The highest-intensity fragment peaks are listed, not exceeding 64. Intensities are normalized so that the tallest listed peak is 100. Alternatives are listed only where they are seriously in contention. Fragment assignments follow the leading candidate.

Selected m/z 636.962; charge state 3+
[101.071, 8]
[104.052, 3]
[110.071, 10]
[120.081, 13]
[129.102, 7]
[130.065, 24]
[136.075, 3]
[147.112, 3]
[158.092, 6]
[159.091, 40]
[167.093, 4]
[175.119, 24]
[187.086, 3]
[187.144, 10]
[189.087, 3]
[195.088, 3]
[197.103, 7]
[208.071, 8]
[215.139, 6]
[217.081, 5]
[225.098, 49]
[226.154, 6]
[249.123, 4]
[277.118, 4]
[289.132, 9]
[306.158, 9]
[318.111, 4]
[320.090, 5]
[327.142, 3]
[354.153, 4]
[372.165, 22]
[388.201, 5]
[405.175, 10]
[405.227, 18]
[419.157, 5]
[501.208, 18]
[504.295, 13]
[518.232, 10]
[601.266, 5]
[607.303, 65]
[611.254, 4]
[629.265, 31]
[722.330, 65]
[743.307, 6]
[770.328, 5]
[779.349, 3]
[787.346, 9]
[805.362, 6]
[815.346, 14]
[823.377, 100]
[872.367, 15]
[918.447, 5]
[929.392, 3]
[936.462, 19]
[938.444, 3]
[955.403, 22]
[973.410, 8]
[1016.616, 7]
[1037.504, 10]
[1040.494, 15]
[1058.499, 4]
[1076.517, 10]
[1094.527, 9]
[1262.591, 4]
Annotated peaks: y1 175.119; y2 306.158; y3 405.227; y4 504.295; y5 607.303; y6 722.330; y7 823.377; y8 936.462; y9 1037.504; y10 1094.527; b2 225.098; b3 372.165; b4 501.208; b5 629.265; b6 815.346; b7 872.367; b8 973.410; y1-NH3 158.092; y2-NH3 289.132; y3-NH3 388.201; y7-H2O 805.362; y8-H2O 918.447; y10-H2O 1076.517; y11-H2O 1262.591; b3-H2O 354.153; b5-H2O 611.254; b8-H2O 955.403; a2 197.103; a6 787.346; int(TL-CO) 187.144; int(TD-CO) 189.087; int(TL) 215.139; int(TD) 217.081; int(FE-CO) 249.123; int(FE) 277.118; int(DCV) 318.111; int(TDC) 320.090; int(FEQ) 405.175; int(TDCV) 419.157; imm(Q) 101.071; imm(M) 104.052; imm(H) 110.071; imm(F) 120.081; imm(W) 159.091
Possible peptides: {"SHFEQWGTLTDCVVMR": "99%"}
Mods: none
Formula: C83H125N23O25S2
Matched intensity: 85%
Precursor neutral mass: 1907.864 Da
Order not shown by the fragments: S1-H2

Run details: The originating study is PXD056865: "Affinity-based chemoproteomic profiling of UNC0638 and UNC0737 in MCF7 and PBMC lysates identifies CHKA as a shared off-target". The biological material was derived from Homo sapiens. Conditions of this sample: strain: MCF7; material: whole cell lysate; extract: affinity pull-down on immobilised UNC0965 (biotinylated UNC0638). Enzyme: trypsin. Spectrometer: Q Exactive. Processing: isotope clusters collapsed and converted to charge 1; other peaks left as measured.